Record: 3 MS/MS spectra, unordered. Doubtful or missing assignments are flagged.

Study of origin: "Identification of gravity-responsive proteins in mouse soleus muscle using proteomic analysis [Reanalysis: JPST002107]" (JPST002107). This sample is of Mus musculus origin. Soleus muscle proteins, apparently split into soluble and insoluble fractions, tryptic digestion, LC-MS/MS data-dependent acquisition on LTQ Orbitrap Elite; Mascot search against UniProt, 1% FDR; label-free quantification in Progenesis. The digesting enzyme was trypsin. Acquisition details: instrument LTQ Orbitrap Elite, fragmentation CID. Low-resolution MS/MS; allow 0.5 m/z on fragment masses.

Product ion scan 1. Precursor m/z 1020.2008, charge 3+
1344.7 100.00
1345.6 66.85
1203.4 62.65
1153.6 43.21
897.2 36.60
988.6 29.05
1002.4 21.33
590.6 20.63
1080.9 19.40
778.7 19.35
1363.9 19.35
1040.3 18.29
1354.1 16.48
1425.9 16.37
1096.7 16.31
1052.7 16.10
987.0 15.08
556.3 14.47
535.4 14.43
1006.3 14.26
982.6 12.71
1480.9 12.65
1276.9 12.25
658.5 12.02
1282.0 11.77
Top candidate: LAADPSVVNLGQ[Deamidated]GFPDISPPSYVKEELSK
Probability: 0.45
Also possible: LAADPSVVNLGQGFPDISPPSYVKEELSK via the M+1 peak, 0.30; LAADPSVVN[Deamidated]LGQGFPDISPPSYVKEELSK, 0.10
Interpreted peaks (best match): 590.6: y(10)++, 1276.9: y(11), 1363.9: y(12), 1040.3: y(19)++, 1096.7: y(20)++, 1153.6: y(21)++, 1203.4: y(22)++, 1344.7: y(25)++, 897.2: y(25)+++, 982.6: y(28)+++

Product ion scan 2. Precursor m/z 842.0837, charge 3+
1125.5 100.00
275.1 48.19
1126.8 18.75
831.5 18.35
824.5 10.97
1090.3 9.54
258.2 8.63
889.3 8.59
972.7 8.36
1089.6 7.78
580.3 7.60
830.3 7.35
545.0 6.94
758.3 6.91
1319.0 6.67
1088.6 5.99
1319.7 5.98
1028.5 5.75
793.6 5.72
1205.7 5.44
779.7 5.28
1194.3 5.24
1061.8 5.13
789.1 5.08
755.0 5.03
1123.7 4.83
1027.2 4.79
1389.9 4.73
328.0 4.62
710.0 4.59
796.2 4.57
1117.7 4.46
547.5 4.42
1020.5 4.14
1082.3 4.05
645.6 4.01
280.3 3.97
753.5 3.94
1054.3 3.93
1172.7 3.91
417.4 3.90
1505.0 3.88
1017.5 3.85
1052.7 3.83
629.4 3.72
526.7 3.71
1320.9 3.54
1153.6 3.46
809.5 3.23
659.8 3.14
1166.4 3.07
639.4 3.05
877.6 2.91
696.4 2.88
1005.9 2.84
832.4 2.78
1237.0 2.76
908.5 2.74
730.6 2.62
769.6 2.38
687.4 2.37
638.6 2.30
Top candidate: HHAAYVNNLNATEEKYHEALAK via the M+1 peak
Probability: 0.40
Also possible: HHAAYVNNLN[Deamidated]ATEEKYHEALAK, 0.40
Interpreted peaks (best match): 831.5: y(7), 545.0: y(9)++, 1389.9: y(12), 972.7: y(17)++, 1054.3: y(18)++, 1089.6: y(19)++, 1125.5: y(20)++, 275.1: b(2), 417.4: b(4), 580.3: b(5), 793.6: b(7), 1020.5: b(9), 1205.7: b(11), 1061.8: b(18)++, 1153.6: b(20)++, 258.2: b(2)-NH3, 889.3: b(8)-H2O, 832.4: y(7) isotope

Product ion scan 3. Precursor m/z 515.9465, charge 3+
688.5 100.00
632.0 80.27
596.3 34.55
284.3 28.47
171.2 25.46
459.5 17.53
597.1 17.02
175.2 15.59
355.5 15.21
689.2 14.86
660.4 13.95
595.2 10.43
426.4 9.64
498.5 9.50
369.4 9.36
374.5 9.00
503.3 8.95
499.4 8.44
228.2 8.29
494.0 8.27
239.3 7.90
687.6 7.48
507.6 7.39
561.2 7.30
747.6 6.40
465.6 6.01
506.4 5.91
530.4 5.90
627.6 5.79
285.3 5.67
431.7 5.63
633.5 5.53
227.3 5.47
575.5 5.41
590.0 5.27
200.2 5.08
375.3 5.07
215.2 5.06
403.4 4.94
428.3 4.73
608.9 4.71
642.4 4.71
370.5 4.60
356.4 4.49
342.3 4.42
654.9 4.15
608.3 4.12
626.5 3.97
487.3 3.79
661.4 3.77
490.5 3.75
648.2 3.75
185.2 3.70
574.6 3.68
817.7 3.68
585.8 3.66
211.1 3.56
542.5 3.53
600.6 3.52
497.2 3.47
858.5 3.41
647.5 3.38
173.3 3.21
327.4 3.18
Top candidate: GILAADE[Carbamidomethyl]STGSIAKR
Probability: 0.55
Also possible: GILAAD[Carbamidomethyl]ESTGSIAKR, 0.10
Interpreted peaks (best match): 175.2: y(1), 374.5: y(3), 574.6: y(5), 503.3: y(9)++, 596.3: y(11)++, 632.0: y(12)++, 688.5: y(13)++, 459.5: y(13)+++, 171.2: b(2), 284.3: b(3), 426.4: b(5), 355.5: b(7)-H2O++ or b(4)